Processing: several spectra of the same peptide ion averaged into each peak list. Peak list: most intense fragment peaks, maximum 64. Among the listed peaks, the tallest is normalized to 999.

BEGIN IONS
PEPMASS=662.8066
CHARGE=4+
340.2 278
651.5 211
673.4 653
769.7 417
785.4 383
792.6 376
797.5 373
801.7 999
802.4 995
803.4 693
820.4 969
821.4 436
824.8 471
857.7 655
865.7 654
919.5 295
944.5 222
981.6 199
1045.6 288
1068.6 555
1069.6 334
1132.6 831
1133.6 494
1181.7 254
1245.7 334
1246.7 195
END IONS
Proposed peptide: NPDDSGSFVQDLQISTM[+15.9949]FTHHQK (fairly confident)
Mods: oxidation on M17 | Elemental formula: C113H170N32O40S | Protein match: Phospholipase D alpha 1 (PLD1, Q43270) | Position in protein: 315-337 | Taxon: Zea mays | Residues the ladder does not order: N1-S7, D11-Q13, F18-K23
Annotated peaks:
673.4: b7
797.5: y6
801.7: y13²⁺
802.4: b15²⁺ or b8-H2O
820.4: b8
821.4: b8 iso1
865.7: y14²⁺
919.5: b9
944.5: y7
1045.6: y8
1132.6: y9
1133.6: y9 iso1
1245.7: y10
1246.7: y10 iso1

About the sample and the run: Derived from Zea mays. Frag. method: HCD. The fragment scans are low resolution (about ±0.5 m/z).